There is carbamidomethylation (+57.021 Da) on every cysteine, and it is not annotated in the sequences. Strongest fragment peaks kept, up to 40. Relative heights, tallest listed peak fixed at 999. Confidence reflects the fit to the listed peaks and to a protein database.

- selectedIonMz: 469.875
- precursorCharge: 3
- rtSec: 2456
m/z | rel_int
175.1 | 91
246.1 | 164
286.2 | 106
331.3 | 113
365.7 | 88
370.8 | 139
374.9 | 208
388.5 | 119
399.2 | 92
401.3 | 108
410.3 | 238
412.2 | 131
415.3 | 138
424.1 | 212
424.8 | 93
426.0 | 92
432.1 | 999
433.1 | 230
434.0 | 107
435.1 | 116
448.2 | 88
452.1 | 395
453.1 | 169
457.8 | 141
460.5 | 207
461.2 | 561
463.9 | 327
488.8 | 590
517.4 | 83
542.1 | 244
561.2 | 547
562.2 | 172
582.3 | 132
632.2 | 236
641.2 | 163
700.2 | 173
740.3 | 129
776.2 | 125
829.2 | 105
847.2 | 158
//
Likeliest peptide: FPHCFSAEGEAR
Conf.: very high, 99%
Mods: only the fixed ones
Molecular formula: C61H86N18O19S
Theoretical neutral mass: 1406.6037 Da
Backbone bonds with an ion: 8 of 11
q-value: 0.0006
Species: Escherichia coli
Observed mass: 1406.603 Da
Peaks accounted for:
175.1,y1
246.1,y2
432.1,y4
561.2,y5
632.2,y6
582.3,y10 2+
542.1,b4
776.2,b6
847.2,b7
424.1,b7 2+
488.8,b8 2+
517.4,b9 2+
388.5,b6 2+ or y10 3+
463.9,precursor-H2O 3+
433.1,y4 iso1
562.2,y5 iso1

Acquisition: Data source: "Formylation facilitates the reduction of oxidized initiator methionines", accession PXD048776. Material from Escherichia coli was analysed. The proteins were cleaved with trypsin. Frag. method: CID. Low-resolution MS/MS; allow 0.5 m/z on fragment masses.